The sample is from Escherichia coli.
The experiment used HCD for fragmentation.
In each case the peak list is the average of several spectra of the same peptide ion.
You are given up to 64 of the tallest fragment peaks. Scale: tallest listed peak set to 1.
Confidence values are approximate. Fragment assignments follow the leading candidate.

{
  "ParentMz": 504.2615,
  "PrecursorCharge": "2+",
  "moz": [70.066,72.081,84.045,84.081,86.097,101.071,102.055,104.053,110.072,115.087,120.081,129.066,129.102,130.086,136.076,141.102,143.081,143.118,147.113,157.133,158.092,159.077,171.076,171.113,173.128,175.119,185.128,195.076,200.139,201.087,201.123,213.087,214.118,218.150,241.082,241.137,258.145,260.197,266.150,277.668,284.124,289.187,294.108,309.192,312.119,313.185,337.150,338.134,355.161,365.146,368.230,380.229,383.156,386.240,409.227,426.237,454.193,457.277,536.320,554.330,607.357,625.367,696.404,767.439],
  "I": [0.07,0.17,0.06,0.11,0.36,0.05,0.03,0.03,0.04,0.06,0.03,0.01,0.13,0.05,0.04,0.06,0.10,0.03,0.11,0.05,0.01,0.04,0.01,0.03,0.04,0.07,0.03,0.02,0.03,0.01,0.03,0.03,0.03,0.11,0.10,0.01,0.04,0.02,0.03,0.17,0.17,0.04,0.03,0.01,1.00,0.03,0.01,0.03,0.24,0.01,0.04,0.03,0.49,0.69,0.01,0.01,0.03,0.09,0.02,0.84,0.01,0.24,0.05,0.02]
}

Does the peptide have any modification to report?
Yes, this peptide carries cyclisation to pyroglutamate on Q1.

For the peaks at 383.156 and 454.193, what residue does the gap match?
Here the gap is 71.037, a match for alanine (A) with its residue mass of 71.037.

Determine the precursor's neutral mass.
Multiplying (m/z − 1.00728) by 2 gives a neutral mass of 1006.508 Da.

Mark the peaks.
y1 +K 147.113, y2 +A 218.150, y3 +A 289.187, y4 +P 386.240, y5 +A 457.277, y6 +P 554.330, y6++ 277.668, y7 +A 625.367, y7++ 313.185, y8 +A 696.404, y9 +A 767.439, b2 +Q[-17.0265]E 241.082, b3 +A 312.119, b4 +A 383.156, b5 +A 454.193, y1-H2O 129.102, y1-NH3 130.086, y2-H2O 200.139, y2-NH3 201.123, y4-H2O 368.230, b3-H2O 294.108, b4-H2O 365.146, a1 84.045, a2 213.087, a3 284.124, a4 355.161, AA-CO internal 115.087, AA internal 143.081, EA internal 201.087, AAA internal 214.118, PAP internal 266.150, imm P 70.066, imm K-NH3 84.081, imm E 102.055

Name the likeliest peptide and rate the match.
1) Q[-17.0265]EAAAPAPAAK 0.99

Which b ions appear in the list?
b2, b3, b4 and b5.

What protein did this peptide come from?
Dihydrolipoyllysine-residue acetyltransferase component of pyruvate dehydrogenase complex (aceF, P06959), residues 292 to 302.

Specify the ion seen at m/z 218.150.
Peak m/z 218.150 -> y2: the last 2 residues (AK), charge 1+.